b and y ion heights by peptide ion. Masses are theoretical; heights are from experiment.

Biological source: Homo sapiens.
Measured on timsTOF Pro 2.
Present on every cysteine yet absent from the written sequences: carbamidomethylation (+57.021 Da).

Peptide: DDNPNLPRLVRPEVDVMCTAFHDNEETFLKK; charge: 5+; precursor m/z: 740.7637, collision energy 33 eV
275.208; 197 "y2",
630.815; 718 "y10++",
739.867; 900 "y12++",
790.391; 577 "y13++",
808.431; 816 "b14++",
865.945; 619 "b15++",
870.406; 816 "y14++",
915.479; 999 "b16++",
980.999; 985 "b17++",
1260.622; 141 "y10"

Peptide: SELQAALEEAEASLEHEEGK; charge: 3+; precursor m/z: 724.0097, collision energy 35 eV
217.082; 90 "b2",
300.143; 76 "y5++",
330.166; 88 "b3",
333.177; 90 "y3",
421.206; 66 "y7++",
458.225; 139 "b4",
462.219; 110 "y4",
464.722; 87 "y8++",
500.241; 83 "y9++",
529.262; 137 "b5",
564.762; 56 "y10++",
599.278; 312 "y5",
600.281; 264 "y11++",
600.299; 129 "b6",
664.802; 143 "y12++",
713.383; 125 "b7",
728.321; 238 "y6",
729.323; 233 "y13++",
785.865; 381 "y14++",
821.384; 545 "y15++",
841.405; 175 "y7",
842.425; 82 "b8",
856.902; 999 "y16++",
920.932; 544 "y17++",
928.437; 292 "y8",
971.468; 79 "b9",
977.474; 308 "y18++",
999.474; 257 "y9",
1012.458; 19 "b19++",
1041.995; 42 "y19++",
1042.505; 17 "b10",
1128.517; 205 "y10",
1171.548; 64 "b11",
1199.554; 128 "y11",
1242.585; 24 "b12",
1328.596; 88 "y12",
1329.617; 52 "b13",
1457.639; 61 "y13",
1570.723; 11 "y14",
1571.744; 22 "b15",
1641.760; 26 "y15"

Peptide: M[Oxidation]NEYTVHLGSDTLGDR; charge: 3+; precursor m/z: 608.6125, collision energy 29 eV
262.086; 559 "b2",
347.167; 506 "y3",
391.128; 460 "b3",
446.187; 593 "b7++",
467.235; 473 "y9++",
535.765; 300 "y10++",
561.299; 999 "y5",
585.299; 240 "y11++",
632.269; 413 "b11++",
635.823; 786 "y12++",
676.326; 426 "y6",
682.793; 486 "b12++",
717.355; 746 "y13++",
754.308; 306 "b6",
763.358; 480 "y7",
781.876; 573 "y14++",
820.380; 799 "y8",
825.359; 400 "b15++",
838.897; 586 "y15++",
933.464; 166 "y9",
1070.522; 306 "y10"

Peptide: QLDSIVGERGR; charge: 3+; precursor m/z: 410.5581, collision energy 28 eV
287.656; 797 "y5++",
337.191; 999 "y6++",
437.249; 792 "y8++",
494.762; 958 "y9++",
517.284; 471 "y4",
528.278; 445 "b10++",
551.304; 450 "y10++",
557.293; 243 "b5",
574.306; 305 "y5",
656.361; 528 "b6",
673.374; 404 "y6",
786.458; 191 "y7",
988.517; 310 "y9"